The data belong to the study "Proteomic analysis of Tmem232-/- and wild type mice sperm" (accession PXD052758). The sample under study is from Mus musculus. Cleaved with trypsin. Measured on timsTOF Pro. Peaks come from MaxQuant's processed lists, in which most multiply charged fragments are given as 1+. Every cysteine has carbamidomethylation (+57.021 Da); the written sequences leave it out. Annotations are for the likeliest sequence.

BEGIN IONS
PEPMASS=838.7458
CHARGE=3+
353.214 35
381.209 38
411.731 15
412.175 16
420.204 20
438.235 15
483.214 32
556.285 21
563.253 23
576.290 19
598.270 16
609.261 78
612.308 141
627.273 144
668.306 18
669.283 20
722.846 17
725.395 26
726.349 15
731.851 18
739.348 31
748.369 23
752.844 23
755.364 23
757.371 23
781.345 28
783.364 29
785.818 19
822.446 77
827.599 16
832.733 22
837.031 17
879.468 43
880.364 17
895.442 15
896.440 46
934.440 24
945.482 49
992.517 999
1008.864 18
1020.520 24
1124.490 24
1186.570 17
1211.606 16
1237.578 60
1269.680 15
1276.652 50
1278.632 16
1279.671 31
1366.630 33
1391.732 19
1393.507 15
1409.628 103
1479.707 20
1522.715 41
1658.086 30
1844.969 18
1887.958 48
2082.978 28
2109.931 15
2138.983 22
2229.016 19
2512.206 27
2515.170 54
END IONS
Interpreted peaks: -
Candidate: unassigned